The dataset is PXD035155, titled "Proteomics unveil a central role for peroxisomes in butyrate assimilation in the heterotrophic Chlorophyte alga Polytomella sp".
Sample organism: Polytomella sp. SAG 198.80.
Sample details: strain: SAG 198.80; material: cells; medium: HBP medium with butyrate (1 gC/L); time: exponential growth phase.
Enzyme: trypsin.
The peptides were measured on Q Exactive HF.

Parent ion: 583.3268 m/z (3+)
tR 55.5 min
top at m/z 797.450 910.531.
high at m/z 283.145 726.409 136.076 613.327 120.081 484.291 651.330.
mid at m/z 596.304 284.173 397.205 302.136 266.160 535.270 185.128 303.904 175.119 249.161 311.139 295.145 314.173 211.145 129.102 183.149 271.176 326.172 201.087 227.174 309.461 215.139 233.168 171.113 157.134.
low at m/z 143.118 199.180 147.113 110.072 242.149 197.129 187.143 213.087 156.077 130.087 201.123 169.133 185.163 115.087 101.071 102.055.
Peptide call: FYIAETLLAIESIHK
How sure: 0.99
PTMs: none
Calculated monoisotopic mass: 1746.9556 Da
Mass error: +1.7 ppm
Matched intensity: 79%
Cleavages seen: 8 of 14
Source protein: non-specific serine/threonine protein kinase (PPAR00522_LOCUS4975, A0A7S0UTA4)
Location: 198-212
Observed mass: 1746.959 Da
Ions assigned: {"y1": 147.113, "y2": 284.173, "y4": 484.291, "y5": 613.327, "y6": 726.409, "y7": 797.450, "y8": 910.531, "b2": 311.139, "y1-H2O": 129.102, "y1-NH3": 130.087, "y2-H2O": 266.160, "y5-NH3": 596.304, "a2": 283.145, "internal IA-CO": 157.134, "internal IA": 185.128, "internal TL-CO": 187.143, "internal TL-H2O": 197.129, "internal LL-CO": 199.180, "internal AE": 201.087, "internal SI": 201.123, "internal TL": 215.139, "internal LL": 227.174, "internal AET": 302.136, "internal IAE": 314.173, "E immonium": 102.055, "H immonium": 110.072, "F immonium": 120.081, "Y immonium": 136.076}